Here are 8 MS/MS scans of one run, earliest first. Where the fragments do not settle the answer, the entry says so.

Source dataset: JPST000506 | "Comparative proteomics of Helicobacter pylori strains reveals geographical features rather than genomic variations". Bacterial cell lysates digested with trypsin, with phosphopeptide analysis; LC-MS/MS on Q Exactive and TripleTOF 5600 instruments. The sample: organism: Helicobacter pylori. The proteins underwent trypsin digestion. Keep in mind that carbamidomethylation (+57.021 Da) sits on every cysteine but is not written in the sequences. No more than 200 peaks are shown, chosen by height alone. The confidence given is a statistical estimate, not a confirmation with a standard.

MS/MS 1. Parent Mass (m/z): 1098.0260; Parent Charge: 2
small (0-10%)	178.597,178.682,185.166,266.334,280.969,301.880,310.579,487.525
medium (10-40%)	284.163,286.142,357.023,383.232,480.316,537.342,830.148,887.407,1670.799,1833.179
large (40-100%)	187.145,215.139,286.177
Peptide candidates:
* EGDLVLDFFAGSGTTCAVAHK (60%)
Labelled peaks:
- y2, 284.163
- y8, 887.407
- b16, 1670.799

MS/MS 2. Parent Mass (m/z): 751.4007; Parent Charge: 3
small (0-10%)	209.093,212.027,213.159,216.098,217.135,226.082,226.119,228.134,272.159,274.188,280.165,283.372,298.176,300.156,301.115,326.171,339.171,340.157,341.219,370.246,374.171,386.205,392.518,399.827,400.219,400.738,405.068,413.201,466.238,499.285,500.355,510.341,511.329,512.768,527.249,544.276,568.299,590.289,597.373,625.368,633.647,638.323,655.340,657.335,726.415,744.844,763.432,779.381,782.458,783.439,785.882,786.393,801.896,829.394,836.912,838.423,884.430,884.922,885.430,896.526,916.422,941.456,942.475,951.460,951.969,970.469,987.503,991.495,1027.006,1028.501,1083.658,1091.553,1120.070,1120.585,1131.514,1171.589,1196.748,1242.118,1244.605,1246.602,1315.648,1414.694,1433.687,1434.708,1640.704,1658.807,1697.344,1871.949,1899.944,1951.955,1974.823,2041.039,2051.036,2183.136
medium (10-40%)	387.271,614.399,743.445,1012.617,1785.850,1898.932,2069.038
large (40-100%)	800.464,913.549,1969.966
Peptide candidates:
* HISELGYIRLMHLEENVAK (60%)
Labelled peaks:
- y9-NH3²⁺, 527.249
- b11²⁺, 657.335
- b13²⁺, 782.458
- b14-NH3²⁺, 838.423
- b12-NH3, 1433.687
- b12-NH3 13C, 1434.708

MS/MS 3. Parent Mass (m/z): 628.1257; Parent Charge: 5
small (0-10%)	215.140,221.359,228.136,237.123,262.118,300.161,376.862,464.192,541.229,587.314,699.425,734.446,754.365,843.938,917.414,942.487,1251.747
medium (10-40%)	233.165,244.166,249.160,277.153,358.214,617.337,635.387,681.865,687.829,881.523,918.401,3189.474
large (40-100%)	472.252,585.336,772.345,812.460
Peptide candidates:
* MKEDLKPM(+15.99)AWGAISSLEGASHFVIYLAR (20%)
* MKEDLKPM(+15.99)AWGALSSLEGASHFVIYLAR (20%)
* M(+15.99)KEDLKPMAWGAISSLEGASHFVIYLAR (20%)
Labelled peaks (best match):
- y11²⁺, 617.337
- y5, 635.387
- y12²⁺, 681.865
- b12²⁺, 687.829
- y6, 734.446
- y7, 881.523

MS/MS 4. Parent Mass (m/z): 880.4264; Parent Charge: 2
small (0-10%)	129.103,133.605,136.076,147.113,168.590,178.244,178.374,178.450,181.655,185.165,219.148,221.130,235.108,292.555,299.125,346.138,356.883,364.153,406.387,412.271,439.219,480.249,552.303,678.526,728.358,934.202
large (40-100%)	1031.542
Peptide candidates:
* KYNSDEFFIM(+15.99)GKHK (60%)
Labelled peaks:
- y1-H2O, 129.103
- imm. Y, 136.076
- y1, 147.113
- y3, 412.271

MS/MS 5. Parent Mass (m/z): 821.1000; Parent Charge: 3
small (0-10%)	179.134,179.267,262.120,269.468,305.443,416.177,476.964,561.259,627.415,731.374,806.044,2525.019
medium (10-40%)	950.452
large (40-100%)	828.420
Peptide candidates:
* VGLSASSEPIYATIDELGGPFPLK (50%)
* FNLPILMLIDTAGAYPGIGAEER (20%)
Labelled peaks (best match):
- y3²⁺, 179.134
- b8, 731.374
- b9, 828.420

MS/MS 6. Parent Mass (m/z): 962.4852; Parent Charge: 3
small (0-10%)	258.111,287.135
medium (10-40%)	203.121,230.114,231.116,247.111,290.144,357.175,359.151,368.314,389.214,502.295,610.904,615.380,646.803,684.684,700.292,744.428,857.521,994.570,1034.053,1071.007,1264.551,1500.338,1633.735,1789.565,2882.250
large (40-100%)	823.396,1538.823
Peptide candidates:
* VM(+15.99)TQEETGQTLIGGMGELHLEIIVDR (85%)
* VMTQEETGQTLIGGM(+15.99)GELHLEIIVDR (5%)
Labelled peaks (best match):
- int(TQ), 230.114
- b2, 247.111
- int(QE), 258.111
- int(TGQ), 287.135
- y2, 290.144
- int(TQE), 359.151
- y3, 389.214
- y4, 502.295
- y5, 615.380
- y6, 744.428
- y7, 857.521
- y8, 994.570
- y14, 1538.823

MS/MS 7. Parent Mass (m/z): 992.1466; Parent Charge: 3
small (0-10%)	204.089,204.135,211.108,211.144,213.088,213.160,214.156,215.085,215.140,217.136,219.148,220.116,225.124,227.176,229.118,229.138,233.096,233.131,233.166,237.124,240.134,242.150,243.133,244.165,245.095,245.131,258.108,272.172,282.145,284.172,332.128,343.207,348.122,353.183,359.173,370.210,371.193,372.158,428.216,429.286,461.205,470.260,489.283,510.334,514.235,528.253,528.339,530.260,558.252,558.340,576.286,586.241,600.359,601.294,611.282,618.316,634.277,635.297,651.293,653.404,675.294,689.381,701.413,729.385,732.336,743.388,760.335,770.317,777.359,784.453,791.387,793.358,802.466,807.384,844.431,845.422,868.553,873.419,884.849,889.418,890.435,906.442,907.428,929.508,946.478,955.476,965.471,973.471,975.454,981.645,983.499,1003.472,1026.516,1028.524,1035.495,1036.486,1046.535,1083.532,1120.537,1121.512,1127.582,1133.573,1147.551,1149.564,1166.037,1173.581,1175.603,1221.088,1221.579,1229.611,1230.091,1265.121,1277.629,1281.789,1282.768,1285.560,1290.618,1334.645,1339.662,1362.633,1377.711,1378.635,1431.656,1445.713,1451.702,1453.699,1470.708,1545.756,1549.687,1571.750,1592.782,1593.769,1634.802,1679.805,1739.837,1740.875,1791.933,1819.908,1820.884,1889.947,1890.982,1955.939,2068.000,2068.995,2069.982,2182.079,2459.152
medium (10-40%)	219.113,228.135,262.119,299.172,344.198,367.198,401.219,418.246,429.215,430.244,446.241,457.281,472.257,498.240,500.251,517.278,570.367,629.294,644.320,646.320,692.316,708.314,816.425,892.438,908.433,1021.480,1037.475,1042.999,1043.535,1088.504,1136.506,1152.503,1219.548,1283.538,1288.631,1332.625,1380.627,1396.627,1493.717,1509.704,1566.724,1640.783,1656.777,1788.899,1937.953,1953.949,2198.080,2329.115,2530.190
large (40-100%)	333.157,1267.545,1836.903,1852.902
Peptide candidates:
* AFNLAEMLM(+15.99)TPVFLLMDETVGHMYGK (65%)
* AFNLAEMLMTPVFLLMDETVGHM(+15.99)YGK (25%)
* AFNLAEMLMTPVFLLM(+15.99)DETVGHMYGK (10%)
Labelled peaks (best match):
- y2, 204.135
- int(ML-CO), 217.136
- b2, 219.113
- b2 13C, 220.116
- int(LL), 227.176
- int(NL), 228.135
- int(NL) 13C, 229.138
- int(ML), 245.131
- int(FN), 262.119
- int(NLA), 299.172
- int(AEM), 332.128
- b3, 333.157
- int(PVF), 344.198
- y3, 367.198
- a4, 418.246
- int(NLAE), 428.216
- b4-NH3, 429.215
- b4, 446.241
- int(PVFL), 457.281
- a5, 489.283
- y4, 498.240
- b5-NH3, 500.251
- b5, 517.278
- int(PVFLL), 570.367
- a6, 618.316
- b6-NH3, 629.294
- y11²⁺, 634.277
- y5, 635.297
- b6, 646.320
- y6-NH3, 675.294
- y6, 692.316
- int(PVFLLM), 701.413
- b7-NH3, 760.335
- b7, 777.359
- y7, 791.387
- b8-NH3, 873.419
- y8, 892.438
- b9-CH4SO, 973.471
- y9-H2O, 1003.472
- y9, 1021.480
- b9, 1037.475
- y18²⁺, 1042.999
- b10-NH3, 1121.512
- y10, 1136.506
- b22-H2O²⁺, 1230.091
- y11, 1267.545
- b12, 1334.645
- y12, 1380.627
- y13, 1493.717
- y14, 1640.783
- y15, 1739.837
- y16, 1836.903
- b17-CH4SO, 1889.947
- y17, 1937.953
- b17, 1953.949
- y19, 2198.080
- y20, 2329.115

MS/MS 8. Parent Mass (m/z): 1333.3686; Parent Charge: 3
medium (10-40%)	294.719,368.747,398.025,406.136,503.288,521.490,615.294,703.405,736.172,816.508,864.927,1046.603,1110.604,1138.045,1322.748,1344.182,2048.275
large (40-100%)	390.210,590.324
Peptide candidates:
* VFTIANFFSSNHDFITGFFVVLTAVLM(+15.99)FLISLGASR (60%)
Labelled peaks:
- y4, 390.210
- y5, 503.288
- y6, 590.324
- y7, 703.405
- y8, 816.508
- y10-CH4SO, 1046.603
- y10, 1110.604
- b20-NH3²⁺, 1138.045
- y12, 1322.748